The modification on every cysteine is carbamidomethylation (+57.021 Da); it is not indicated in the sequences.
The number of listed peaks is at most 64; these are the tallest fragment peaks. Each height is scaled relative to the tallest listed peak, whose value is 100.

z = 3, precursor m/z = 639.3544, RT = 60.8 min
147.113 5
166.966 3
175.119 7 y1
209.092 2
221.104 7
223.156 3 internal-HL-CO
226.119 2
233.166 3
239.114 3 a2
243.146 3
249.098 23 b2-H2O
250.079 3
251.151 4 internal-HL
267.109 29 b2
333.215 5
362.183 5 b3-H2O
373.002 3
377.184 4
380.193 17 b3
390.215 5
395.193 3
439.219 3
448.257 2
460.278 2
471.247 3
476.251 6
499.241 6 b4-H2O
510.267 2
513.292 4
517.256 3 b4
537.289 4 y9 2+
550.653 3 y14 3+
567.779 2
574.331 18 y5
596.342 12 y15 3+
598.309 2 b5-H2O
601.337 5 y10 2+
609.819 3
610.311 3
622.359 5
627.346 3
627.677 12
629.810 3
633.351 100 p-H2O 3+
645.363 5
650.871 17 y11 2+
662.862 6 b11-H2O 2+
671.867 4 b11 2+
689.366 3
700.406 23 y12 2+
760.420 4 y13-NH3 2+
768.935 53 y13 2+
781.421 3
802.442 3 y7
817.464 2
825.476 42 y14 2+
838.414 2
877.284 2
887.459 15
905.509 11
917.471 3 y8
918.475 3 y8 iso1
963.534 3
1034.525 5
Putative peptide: EHLHVVKRDIDSLAQR, probability 99%
Formula: C82H138N28O25 | Calculated mass: 1915.0388 Da | Error: +1.3 ppm | Intensity explained: 73% | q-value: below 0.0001 | Source protein: Protein ERGIC-53 (Lman1, Q9D0F3) | Location: 448-463

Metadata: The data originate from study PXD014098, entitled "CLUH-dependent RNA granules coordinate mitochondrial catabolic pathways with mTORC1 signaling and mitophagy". The origin of the sample is Mus musculus. The sample: material: primary hepatocytes; genotype: liver-specific Cluh knockout. The protease used was trypsin. Run on Q Exactive, fragmented with HCD.